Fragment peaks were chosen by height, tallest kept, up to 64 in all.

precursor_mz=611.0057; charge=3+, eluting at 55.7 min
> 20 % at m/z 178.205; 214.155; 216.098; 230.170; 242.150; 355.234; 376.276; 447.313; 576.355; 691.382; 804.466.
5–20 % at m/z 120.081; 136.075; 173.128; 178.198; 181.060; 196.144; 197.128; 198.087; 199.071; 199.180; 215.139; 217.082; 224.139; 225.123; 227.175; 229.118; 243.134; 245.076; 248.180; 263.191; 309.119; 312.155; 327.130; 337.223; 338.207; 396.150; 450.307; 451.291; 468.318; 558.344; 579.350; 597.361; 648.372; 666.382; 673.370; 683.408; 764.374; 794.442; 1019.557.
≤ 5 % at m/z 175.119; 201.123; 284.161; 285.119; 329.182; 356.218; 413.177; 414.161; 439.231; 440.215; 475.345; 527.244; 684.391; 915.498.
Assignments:
y1 +K(+229.16): 376.276
y2 +A: 447.313
y3 +E: 576.355
y4 +D: 691.382
y5 +L: 804.466
y7 +SQ: 1019.557
b2 +QL: 242.150
b3 +L: 355.234
b4 +L: 468.318
b5 +E: 597.361
b6 +S: 684.391
y3-H2O: 558.344
y4-H2O: 673.370
y6-NH3: 915.498
b2-H2O: 224.139
b2-NH3: 225.123
b3-H2O: 337.223
b3-NH3: 338.207
b4-H2O: 450.307
b4-NH3: 451.291
b5-H2O: 579.350
b6-H2O: 666.382
b7-H2O: 794.442
a2: 214.155
internal SQ-H2O: 198.087
internal ES-H2O: 199.071
internal LL-CO: 199.180
internal LD-CO: 201.123
internal LE-CO: 215.139
internal SQ: 216.098
internal ES: 217.082
internal LL: 227.175
internal LD: 229.118
internal LE: 243.134
internal DE: 245.076
internal SQL: 329.182
internal LLE: 356.218
whole tag: 230.170
Possible peptides:
1. QLLLESQSQLDEAK(+229.16): 0.99
Molecular formula: C76[13C]4H136N19[15N]O28
Theoretical neutral mass: 1829.9937 Da
Precursor error: +0.8 ppm
Backbone bonds with an ion: 11 of 13
Protein match: Ribosome-binding protein 1 (Rrbp1, Q99PL5)
Residues: 1427-1440
Species: Mus musculus
Measured neutral mass: 1829.995 Da
Order not fixed by the main ion series: Q1-L2, S8-Q9

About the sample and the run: The sample under study is from Mus musculus. Conditions of this sample: run type: fraction series; material: liver; genotype: Hlcs floxed; time: 24 h fasted; tmt mix: eGFP-injected control and iCre-injected Hlcs liver knockout; fraction: 24. Proteolysis: trypsin. The peptide ions were fragmented by HCD; the mass spectrometer was Orbitrap Fusion Lumos.